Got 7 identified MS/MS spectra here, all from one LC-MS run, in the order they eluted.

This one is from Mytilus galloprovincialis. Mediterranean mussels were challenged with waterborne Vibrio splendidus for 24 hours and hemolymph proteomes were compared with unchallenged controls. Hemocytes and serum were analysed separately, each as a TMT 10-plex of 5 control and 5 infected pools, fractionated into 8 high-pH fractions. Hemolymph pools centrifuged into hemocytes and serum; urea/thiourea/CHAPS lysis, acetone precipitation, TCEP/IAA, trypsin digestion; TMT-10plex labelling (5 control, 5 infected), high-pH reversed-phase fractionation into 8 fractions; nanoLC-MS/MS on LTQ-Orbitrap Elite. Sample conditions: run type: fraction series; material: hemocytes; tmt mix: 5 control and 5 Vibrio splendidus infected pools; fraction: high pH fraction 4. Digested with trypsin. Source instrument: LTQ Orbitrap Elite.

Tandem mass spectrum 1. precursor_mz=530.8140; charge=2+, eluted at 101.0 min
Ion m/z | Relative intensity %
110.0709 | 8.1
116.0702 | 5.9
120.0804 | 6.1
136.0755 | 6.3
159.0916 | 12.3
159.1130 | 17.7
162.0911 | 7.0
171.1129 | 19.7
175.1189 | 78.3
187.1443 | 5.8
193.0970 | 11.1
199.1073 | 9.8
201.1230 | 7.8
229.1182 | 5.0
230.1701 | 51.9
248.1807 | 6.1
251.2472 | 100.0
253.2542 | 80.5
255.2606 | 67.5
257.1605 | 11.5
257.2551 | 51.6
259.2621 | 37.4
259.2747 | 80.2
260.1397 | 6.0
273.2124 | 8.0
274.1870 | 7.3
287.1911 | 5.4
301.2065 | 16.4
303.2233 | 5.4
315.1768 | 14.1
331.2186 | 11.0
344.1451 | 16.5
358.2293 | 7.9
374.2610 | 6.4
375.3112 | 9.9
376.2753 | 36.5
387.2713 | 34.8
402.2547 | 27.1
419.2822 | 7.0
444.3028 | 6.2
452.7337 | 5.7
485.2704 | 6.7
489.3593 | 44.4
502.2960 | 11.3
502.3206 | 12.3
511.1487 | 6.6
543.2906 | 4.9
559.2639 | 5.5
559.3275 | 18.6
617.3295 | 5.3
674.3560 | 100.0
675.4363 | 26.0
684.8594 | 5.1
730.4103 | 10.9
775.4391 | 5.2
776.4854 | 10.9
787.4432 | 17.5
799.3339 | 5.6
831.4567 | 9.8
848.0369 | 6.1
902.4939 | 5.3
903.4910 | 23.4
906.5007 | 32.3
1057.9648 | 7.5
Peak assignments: y1 +R = 175.1189, y2 +V = 274.1870, y3 +L = 387.2713, y4 +D = 502.2960, y5 +D = 617.3295, y6 +L = 730.4103, b1 +[TMT6plex]-T = 331.2186, b2 +L = 444.3028, b3 +D = 559.3275, b4 +D = 674.3560, b5 +L = 787.4432, y2-NH3 = 257.1605, y4-NH3 = 485.2704, a1 = 303.2233, int LDD = 344.1451, intact tag = 230.1701
Candidate: [TMT6plex]-TLDDLVR
P(correct): 99%
Not ruled out: nothing close
Mass error: +0.7 ppm
Intensity explained: 30%
Cleavages seen: 6 of 6
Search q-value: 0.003
Precursor neutral mass: 1059.613 Da

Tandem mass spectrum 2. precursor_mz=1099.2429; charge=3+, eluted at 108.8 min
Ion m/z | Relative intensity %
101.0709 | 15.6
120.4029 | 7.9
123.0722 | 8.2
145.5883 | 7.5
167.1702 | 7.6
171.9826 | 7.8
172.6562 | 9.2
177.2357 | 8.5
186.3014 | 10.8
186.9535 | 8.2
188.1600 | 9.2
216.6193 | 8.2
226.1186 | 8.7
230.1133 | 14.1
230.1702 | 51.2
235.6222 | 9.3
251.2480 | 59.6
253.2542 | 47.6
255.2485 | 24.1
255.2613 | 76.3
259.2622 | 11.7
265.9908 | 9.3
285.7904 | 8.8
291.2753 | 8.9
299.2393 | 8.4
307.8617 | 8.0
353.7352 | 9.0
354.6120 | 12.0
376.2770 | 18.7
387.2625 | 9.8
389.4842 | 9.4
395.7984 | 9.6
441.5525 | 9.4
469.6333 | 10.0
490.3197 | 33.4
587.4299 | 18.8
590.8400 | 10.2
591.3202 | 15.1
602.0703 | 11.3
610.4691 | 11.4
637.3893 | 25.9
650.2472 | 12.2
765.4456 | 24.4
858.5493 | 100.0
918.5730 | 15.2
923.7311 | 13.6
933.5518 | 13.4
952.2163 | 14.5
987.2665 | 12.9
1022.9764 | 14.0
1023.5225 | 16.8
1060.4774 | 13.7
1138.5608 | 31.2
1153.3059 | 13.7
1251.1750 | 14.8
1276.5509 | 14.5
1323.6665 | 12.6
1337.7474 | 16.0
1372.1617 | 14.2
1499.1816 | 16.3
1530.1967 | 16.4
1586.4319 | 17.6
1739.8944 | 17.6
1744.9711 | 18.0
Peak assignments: y1 +K[TMT6plex] = 376.2770, y2 +N = 490.3197, y3 +F = 637.3893, y4 +Q = 765.4456, y7 +DEE = 1138.5608, b1 +[TMT6plex]-K[TMT6plex] = 587.4299, b4 +VGD = 858.5493, imm Q = 101.0709, intact tag = 230.1702
Candidate: [TMT6plex]-K[TMT6plex]VGDPYETATQQGPQVDEEQFNK[TMT6plex]
P(correct): 90%
Not ruled out: nothing close
Mass error: +2.8 ppm
Intensity explained: 28%
Cleavages seen: 7 of 22
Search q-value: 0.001
Precursor neutral mass: 3294.707 Da

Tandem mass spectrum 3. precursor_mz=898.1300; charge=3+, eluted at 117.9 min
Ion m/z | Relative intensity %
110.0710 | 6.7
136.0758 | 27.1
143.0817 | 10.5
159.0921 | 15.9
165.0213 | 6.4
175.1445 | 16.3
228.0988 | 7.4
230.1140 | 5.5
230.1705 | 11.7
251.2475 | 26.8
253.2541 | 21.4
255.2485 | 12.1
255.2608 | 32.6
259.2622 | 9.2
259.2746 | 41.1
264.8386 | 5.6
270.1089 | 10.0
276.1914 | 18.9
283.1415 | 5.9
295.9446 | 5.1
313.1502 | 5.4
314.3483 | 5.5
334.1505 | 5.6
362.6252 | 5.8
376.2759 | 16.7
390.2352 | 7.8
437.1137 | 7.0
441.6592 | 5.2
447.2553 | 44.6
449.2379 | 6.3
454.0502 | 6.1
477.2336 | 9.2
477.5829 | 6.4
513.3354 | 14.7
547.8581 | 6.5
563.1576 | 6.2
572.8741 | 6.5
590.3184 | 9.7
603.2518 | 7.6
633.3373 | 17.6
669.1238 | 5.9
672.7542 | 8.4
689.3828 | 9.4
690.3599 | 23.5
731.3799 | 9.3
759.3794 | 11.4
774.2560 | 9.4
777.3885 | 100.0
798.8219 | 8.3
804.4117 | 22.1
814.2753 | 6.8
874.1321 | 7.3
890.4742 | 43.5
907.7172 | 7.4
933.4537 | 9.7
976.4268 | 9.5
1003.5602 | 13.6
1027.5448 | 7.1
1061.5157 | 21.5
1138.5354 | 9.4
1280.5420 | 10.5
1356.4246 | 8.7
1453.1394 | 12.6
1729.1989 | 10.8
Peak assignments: y1 +K[TMT6plex] = 376.2759, y2 +H = 513.3354, b2 +[TMT6plex]-SC[Carbamidomethyl] = 477.2336, b3 +L = 590.3184, b4 +V = 689.3828, b5 +D = 804.4117, b6 +E = 933.4537, b8 +AG = 1061.5157, a2 = 449.2379, imm H = 110.0710, imm Y = 136.0758, intact tag = 230.1705
Candidate: [TMT6plex]-SC[Carbamidomethyl]LVDEAGYVDVDQGTLQHK[TMT6plex]
P(correct): 90%
Not ruled out: nothing close
Mass error: +3.8 ppm
Intensity explained: 19%
Cleavages seen: 8 of 19
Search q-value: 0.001
Precursor neutral mass: 2691.368 Da

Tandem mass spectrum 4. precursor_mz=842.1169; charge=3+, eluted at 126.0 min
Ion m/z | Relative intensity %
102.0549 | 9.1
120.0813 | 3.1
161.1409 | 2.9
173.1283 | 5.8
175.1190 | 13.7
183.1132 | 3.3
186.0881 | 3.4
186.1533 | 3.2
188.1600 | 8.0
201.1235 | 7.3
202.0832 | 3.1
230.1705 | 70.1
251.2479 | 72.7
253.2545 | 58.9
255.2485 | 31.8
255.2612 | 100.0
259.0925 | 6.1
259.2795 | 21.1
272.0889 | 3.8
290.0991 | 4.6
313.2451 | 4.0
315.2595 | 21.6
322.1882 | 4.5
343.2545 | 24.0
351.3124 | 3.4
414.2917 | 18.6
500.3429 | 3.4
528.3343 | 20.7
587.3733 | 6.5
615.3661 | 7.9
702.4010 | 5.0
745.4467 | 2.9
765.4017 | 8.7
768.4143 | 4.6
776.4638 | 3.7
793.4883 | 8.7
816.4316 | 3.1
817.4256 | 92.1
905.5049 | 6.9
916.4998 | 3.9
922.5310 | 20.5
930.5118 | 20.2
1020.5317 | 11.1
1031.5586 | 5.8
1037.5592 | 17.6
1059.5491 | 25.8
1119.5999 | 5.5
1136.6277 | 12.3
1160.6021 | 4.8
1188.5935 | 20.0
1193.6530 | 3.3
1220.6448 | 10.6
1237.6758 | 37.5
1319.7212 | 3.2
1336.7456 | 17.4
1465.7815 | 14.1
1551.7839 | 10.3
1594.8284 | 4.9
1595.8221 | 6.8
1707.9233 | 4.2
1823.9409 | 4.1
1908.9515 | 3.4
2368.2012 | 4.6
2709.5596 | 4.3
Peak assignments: y1 +R = 175.1190, y2 +F = 322.1882, y4 +NK[TMT6plex] = 793.4883, y5 +E = 922.5310, y6 +D = 1037.5592, y7 +V = 1136.6277, y8 +T = 1237.6758, y9 +V = 1336.7456, y10 +E = 1465.7815, y11 +E = 1594.8284, y12 +L = 1707.9233, b1 +[TMT6plex]-L = 343.2545, b2 +A = 414.2917, b3 +N = 528.3343, b4 +S = 615.3661, b5 +S = 702.4010, b6 +D = 817.4256, b7 +L = 930.5118, b8 +E = 1059.5491, b9 +E = 1188.5935, y4-NH3 = 776.4638, y5-NH3 = 905.5049, y6-NH3 = 1020.5317, y7-NH3 = 1119.5999, y8-NH3 = 1220.6448, y9-NH3 = 1319.7212, a1 = 315.2595, a3 = 500.3429, a4 = 587.3733, a8 = 1031.5586, a9 = 1160.6021, int VT-CO = 173.1283, int VT-H2O = 183.1132, int AN = 186.0881, int VT = 201.1235, int NS = 202.0832, int EE = 259.0925, int SSD-H2O = 272.0889, int SSD = 290.0991, imm E = 102.0549, imm F = 120.0813, intact tag = 230.1705, y11 isotope = 1595.8221
Candidate: [TMT6plex]-LANSSDLEEVTVDENK[TMT6plex]FR
P(correct): 99%
Not ruled out: nothing close
Mass error: +2.6 ppm
Intensity explained: 63%
Cleavages seen: 16 of 17
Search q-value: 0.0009
Precursor neutral mass: 2523.329 Da

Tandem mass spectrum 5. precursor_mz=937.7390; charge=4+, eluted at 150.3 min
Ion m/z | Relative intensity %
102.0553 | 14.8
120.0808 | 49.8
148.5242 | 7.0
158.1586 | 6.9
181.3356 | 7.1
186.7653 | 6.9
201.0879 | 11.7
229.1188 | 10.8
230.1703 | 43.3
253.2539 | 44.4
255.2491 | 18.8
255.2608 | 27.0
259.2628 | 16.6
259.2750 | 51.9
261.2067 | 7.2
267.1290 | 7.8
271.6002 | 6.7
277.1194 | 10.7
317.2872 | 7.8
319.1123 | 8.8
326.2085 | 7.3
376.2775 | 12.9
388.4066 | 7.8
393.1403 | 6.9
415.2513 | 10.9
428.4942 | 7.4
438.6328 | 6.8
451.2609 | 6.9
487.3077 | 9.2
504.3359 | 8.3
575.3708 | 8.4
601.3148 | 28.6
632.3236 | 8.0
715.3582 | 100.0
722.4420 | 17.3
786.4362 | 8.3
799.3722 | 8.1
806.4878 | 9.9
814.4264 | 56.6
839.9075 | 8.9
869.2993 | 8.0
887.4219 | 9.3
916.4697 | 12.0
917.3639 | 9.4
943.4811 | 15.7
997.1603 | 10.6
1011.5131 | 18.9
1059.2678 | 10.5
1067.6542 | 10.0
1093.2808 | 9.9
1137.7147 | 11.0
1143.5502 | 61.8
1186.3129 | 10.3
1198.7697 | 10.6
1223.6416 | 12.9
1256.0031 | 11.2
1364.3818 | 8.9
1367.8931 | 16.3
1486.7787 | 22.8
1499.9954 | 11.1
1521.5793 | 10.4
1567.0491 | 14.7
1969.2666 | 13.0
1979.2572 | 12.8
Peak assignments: y1 +K[TMT6plex] = 376.2775, y2 +Q = 504.3359, y3 +A = 575.3708, y4 +F = 722.4420, y6 +C[Carbamidomethyl]E = 1011.5131, y11 = 1486.7787, b2 +[TMT6plex]-AN = 415.2513, b4 +AD = 601.3148, b5 +N = 715.3582, b6 +V = 814.4264, b9 +EAE = 1143.5502, y2-NH3 = 487.3077, a6 = 786.4362, int EA = 201.0879, int VE = 229.1188, int EF = 277.1194, imm E = 102.0553, imm F = 120.0808, intact tag = 230.1703
Candidate: [TMT6plex]-ANADNVEAEFVVESAEK[TMT6plex]PGHAIC[Carbamidomethyl]EFAQK[TMT6plex]
P(correct): 90%
Not ruled out: nothing close
Mass error: +2.3 ppm
Intensity explained: 48%
Cleavages seen: 11 of 27
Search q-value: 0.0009
Precursor neutral mass: 3746.927 Da

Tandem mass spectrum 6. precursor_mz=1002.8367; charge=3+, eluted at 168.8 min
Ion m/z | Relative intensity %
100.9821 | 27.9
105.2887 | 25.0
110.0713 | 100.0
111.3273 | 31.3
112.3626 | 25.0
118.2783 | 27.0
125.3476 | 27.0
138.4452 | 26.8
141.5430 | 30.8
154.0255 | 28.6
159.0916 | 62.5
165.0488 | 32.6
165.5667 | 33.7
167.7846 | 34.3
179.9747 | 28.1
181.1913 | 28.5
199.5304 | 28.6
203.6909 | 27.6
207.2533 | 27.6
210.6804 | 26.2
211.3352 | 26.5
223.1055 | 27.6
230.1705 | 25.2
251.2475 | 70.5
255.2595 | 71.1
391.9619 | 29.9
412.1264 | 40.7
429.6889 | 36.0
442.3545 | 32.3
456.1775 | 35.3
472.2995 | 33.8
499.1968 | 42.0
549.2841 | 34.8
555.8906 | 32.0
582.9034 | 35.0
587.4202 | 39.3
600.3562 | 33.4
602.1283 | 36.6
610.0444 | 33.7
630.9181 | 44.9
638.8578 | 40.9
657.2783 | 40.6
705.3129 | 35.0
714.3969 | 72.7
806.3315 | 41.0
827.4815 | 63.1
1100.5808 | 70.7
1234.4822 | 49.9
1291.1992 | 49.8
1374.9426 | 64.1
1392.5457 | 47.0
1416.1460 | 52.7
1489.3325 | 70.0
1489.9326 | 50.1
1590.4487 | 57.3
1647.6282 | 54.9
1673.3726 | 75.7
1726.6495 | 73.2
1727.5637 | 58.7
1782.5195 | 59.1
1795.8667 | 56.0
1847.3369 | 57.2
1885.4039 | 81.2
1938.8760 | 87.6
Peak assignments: b2 +[TMT6plex]-EL = 472.2995, b3 +Q = 600.3562, b4 +N = 714.3969, b5 +I = 827.4815, b8 +ASD = 1100.5808, imm H = 110.0713, imm W = 159.0916, intact tag = 230.1705
Candidate: [TMT6plex]-ELQNIASDPDWEHVFEVDNYK[TMT6plex]
P(correct): 90%
Not ruled out: nothing close
Mass error: +2.3 ppm
Intensity explained: 16%
Cleavages seen: 5 of 20
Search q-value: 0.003
Precursor neutral mass: 3005.488 Da

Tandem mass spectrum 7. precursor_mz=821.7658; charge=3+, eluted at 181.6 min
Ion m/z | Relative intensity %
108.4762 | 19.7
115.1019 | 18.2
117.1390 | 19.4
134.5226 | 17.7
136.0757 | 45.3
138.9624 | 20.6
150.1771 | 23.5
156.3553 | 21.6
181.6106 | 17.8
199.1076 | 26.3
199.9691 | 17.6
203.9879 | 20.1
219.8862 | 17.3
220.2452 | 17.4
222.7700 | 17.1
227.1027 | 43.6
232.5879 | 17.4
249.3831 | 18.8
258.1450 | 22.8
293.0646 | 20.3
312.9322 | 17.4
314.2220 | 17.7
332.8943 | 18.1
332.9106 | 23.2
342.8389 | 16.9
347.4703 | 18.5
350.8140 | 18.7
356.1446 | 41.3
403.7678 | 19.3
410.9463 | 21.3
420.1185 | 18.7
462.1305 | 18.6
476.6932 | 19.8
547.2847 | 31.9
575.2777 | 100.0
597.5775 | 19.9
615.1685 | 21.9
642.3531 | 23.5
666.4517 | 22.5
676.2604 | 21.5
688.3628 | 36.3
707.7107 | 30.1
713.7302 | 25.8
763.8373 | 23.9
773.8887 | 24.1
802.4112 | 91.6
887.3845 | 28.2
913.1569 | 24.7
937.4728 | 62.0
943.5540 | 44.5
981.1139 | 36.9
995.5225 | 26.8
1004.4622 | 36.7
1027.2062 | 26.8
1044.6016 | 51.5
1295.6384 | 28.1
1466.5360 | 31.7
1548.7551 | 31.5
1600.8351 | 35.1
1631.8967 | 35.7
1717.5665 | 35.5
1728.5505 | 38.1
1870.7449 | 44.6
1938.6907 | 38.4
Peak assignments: y9 = 943.5540, y10 +T = 1044.6016, b3 +[TMT6plex]-GC[Carbamidomethyl]Q = 575.2777, b4 +L = 688.3628, b5 +N = 802.4112, a3 = 547.2847, int VTG = 258.1450, int PEE = 356.1446, imm Y = 136.0757
Candidate: [TMT6plex]-GC[Carbamidomethyl]QLNYPEEVTGVLLSDAIR
P(correct): 90%
Not ruled out: nothing close
Mass error: +3.1 ppm
Intensity explained: 25%
Cleavages seen: 5 of 19
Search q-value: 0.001
Precursor neutral mass: 2462.276 Da